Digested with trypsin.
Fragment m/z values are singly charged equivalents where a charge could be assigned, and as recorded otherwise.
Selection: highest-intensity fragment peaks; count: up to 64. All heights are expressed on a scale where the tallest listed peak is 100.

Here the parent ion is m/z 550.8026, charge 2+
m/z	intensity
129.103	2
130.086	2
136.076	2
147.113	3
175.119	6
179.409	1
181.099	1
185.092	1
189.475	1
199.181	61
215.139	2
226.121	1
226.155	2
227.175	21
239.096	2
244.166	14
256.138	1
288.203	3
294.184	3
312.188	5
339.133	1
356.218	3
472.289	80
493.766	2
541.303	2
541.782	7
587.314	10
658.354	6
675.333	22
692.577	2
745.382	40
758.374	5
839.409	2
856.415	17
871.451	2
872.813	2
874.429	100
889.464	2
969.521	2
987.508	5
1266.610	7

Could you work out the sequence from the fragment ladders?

The precursor at m/z 550.8026, charge 2+, has a neutral mass of 1099.591 Da.

Beginning at water plus a proton (19.018), read the y ions from the C-terminus:
y1 175.119: +156.101 = R
y(n) 472.289: +297.170 = an unresolved gap
y(n) 587.314: +115.025 = D
y(n) 658.354: +71.040 = A
y(n) 745.382: +87.028 = S
y(n) 874.429: +129.047 = E
y(n) 987.508: +113.079 = L/I
Step from the last y ion to MH+: 113.09 = L/I

b ions in order from the N-terminus, measured from a proton (1.007):
b2 227.175: +226.168 = a gap consistent with L/I + L/I
b3 356.218: +129.043 = E

Putting the steps together: LLESAD[gap 297.170]R. This is not a full sequence. Read L as L or I.

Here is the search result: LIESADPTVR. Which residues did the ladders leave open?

The gap of 297.170 is PTV, calculated 297.169.
The peptide's calculated mass is 1099.587 Da.

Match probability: 99%
Explained peaks:
175.12: y1
472.29: y4
587.31: y5
658.35: y6
745.38: y7
874.43: y8
987.51: y9
227.18: b2
356.22: b3
856.42: y8-H2O
199.18: a2